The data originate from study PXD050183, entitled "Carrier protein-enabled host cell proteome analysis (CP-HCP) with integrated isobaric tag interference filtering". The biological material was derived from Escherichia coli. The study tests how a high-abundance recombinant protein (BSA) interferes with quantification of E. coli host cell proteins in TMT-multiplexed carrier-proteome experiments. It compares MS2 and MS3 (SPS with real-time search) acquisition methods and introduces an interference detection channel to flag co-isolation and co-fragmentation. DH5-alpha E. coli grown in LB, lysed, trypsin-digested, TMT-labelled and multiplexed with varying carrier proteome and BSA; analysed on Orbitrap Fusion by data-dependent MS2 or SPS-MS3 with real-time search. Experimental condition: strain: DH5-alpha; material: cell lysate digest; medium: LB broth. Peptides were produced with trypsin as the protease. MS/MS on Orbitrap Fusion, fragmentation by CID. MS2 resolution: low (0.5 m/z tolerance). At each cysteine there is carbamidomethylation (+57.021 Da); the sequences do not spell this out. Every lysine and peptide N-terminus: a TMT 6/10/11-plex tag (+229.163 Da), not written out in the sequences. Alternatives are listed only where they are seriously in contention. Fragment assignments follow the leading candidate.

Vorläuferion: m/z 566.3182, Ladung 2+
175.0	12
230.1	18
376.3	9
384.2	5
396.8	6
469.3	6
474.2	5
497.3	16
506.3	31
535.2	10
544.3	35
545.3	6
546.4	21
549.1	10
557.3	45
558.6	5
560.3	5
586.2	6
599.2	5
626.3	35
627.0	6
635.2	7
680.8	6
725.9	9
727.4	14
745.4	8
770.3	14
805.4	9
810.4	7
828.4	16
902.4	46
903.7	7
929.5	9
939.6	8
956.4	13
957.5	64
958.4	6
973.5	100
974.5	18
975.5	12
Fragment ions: y1 +R 175.0 | y4 +TTE 506.3 | y5 +E 635.2 | y7 +GI 805.4 | b2 +PG 384.2 | b3 +I 497.3 | b4 +E 626.3 | b5 +T 727.4 | b6 +T 828.4 | b7 +E 957.5 | b6-18 810.4 | a3 469.3 | a7 929.5 | precursor-18^2 557.3 | b7 M+1 958.4
Proposed sequence: PGIETTER
Certainty: almost certain, 99%
PTMs: only the fixed ones; Molecular formula: C45[13C]4H83N12[15N]O17; Precursor error: +7.4 ppm; Intensity explained: 42%; Bond coverage: 7 of 7; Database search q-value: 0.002; Protein: Glycerol kinase (glpK, P0A6F4); Residues: 473-480; Species: Escherichia coli; Observed mass: 1130.622 Da